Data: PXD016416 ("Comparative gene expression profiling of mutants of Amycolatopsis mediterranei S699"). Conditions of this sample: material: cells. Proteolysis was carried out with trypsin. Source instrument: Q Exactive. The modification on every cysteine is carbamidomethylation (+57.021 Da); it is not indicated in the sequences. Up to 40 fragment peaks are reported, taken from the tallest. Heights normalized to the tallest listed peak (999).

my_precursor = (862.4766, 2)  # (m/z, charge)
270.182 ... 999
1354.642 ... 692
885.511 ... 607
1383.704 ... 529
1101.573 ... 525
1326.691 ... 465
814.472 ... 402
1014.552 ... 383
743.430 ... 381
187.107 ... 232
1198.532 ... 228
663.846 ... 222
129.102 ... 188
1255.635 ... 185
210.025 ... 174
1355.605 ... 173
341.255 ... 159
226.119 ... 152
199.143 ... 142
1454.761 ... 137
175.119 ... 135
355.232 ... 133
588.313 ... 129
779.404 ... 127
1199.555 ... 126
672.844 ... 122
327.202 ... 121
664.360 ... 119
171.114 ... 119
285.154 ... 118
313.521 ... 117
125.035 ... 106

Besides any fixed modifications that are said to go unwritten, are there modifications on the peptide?
No modifications to list.

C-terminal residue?
It is arginine (R).

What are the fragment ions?
a2 129.10
y1 175.12
internal PQ 226.12
b3 270.18
y13^2 663.85
y7 743.43
y8 814.47
y9 885.51
y10 1014.55
y11 1101.57
y13 1326.69
y14 1383.70
y15 1454.76

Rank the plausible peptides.
#1 GVIAGPQSEAAGAVEVLR - highly likely

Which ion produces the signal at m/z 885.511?
m/z 885.511, ion y9, the last 9 residues (AAGAVEVLR), charge 1+.

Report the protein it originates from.
DUF3710 domain-containing protein (RAM_13250, A0A9R0NV49), residues 164 to 181.